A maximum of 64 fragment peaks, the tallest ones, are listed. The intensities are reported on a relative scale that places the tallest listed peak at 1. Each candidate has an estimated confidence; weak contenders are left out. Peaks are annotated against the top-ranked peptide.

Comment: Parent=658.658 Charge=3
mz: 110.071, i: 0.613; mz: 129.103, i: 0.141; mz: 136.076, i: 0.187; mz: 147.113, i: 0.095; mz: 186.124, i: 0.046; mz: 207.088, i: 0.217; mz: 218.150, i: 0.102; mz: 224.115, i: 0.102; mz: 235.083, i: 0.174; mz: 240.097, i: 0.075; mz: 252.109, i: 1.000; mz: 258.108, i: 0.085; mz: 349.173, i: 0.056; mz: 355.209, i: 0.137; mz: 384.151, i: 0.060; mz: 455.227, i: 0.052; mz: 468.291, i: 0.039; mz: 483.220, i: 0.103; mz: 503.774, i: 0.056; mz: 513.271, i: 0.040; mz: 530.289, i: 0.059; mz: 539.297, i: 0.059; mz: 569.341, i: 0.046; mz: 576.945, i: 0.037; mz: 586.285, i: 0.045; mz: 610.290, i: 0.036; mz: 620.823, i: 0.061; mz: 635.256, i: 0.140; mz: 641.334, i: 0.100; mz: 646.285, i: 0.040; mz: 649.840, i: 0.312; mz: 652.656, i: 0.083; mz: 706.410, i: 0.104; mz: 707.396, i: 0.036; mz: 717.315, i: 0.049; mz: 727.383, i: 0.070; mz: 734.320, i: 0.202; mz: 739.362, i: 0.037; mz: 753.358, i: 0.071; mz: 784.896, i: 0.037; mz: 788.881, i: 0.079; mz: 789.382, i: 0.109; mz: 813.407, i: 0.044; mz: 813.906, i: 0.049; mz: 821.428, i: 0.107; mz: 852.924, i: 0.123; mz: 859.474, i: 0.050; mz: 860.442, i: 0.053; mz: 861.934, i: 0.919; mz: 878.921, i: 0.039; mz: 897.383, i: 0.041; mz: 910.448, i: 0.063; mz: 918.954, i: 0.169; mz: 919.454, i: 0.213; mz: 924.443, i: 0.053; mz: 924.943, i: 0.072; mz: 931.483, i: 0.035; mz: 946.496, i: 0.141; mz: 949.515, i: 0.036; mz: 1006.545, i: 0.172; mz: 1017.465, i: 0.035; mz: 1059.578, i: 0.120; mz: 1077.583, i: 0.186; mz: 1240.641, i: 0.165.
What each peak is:
147.11 y1
218.15 y2
355.21 y3
468.29 y4
569.34 y5
706.41 y6
821.43 y7
949.52 y8
1006.55 y9
503.77 y9++
1077.58 y10
539.30 y10++
1240.64 y11
620.82 y11++
727.38 y13++
784.90 y14++
813.41 y15++
861.93 y16++
918.95 y17++
252.11 b2
635.26 b6
734.32 b7
897.38 b8
878.92 b16++
129.10 y1-H2O
1059.58 y10-H2O
530.29 y10-H2O++
852.92 y16-H2O++
910.45 y17-NH3++
235.08 b2-NH3
224.12 a2
652.66 prec-H2O+++
186.12 internal GK
384.15 internal NPGD
483.22 internal PGDNV
646.29 internal PGDNVY
110.07 Imm-H
136.08 Imm-Y
813.91 y15++ M+1
919.45 y17++ M+1
Best hit: HNPGDNVYAGKDHTLHAK (confident)
Modified residues: none; Theoretical neutral mass: 1972.9504 Da; Share of listed intensity explained: 77%; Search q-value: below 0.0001; From protein: Large ribosomal subunit protein bL27 (rpmA, F0RE86); Position in protein: 45-62; Protein's organism: Cellulophaga lytica; Order not fixed by the main ion series: none

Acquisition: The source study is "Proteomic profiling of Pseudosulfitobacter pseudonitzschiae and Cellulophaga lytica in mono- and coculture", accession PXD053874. The study covers Cellulophaga lytica and Pseudosulfitobacter pseudonitzschiae. Experimental condition: material: cells from agar colonies; medium: RMAR agar (1.2% agar). The peptides result from digestion with trypsin. Instrument and fragmentation method: Orbitrap Exploris 480, HCD.